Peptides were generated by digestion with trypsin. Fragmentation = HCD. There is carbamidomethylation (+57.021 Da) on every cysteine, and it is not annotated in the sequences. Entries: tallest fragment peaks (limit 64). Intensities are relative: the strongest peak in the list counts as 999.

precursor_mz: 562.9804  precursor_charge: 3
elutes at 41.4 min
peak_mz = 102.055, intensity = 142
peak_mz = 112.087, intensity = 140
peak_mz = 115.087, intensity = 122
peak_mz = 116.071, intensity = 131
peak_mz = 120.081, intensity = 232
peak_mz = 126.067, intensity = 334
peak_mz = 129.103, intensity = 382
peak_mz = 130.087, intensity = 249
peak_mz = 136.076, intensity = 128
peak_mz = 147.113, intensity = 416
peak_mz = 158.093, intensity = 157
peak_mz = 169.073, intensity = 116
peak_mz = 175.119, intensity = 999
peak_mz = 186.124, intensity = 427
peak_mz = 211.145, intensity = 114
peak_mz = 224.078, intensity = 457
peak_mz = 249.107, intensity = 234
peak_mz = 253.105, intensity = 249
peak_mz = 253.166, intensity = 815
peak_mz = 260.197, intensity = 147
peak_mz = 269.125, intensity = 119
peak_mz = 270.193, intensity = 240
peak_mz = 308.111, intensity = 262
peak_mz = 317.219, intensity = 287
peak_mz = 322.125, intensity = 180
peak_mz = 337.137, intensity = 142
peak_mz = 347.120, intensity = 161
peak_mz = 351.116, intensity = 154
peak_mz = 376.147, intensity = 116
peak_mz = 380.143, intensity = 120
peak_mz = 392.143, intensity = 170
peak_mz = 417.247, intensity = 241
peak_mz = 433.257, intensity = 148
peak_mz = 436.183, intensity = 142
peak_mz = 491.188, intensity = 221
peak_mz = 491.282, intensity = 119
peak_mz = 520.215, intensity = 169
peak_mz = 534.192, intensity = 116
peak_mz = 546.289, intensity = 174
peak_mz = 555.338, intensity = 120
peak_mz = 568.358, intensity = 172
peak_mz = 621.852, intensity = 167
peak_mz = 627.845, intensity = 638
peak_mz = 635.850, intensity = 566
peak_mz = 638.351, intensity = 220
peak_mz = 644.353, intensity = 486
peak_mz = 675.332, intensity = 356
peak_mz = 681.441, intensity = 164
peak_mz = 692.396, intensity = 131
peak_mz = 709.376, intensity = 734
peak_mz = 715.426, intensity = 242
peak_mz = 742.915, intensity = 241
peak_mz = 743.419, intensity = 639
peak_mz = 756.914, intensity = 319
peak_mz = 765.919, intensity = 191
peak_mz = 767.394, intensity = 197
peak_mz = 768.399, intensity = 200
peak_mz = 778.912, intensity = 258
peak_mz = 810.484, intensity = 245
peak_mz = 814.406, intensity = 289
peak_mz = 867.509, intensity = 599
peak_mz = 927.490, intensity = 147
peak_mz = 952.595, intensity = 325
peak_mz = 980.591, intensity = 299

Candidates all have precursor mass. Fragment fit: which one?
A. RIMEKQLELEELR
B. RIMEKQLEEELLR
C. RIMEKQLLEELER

Select C (RIMEKQLLEELER).

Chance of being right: 98%
Assigned peaks: 102.055 (imm E), 112.087 (imm R-17), 158.093 (y1-17), 175.119 (y1), 253.166 (b2-17), 270.193 (b2), 417.247 (y3), 546.289 (y4), 635.850 (b10(2+)), 675.332 (y5), 692.396 (b11(2+)), 709.376 (y11(2+)), 756.914 (b12(2+)), 765.919 (y12(2+))
Probably mixed in: NVQAEEM(ox)VEFSSGLK/3 at m/z 561.93, with 147.113 (y1), 260.197 (y2), 317.219 (y3), 491.282 (y5), 638.351 (y6), 767.394 (y7)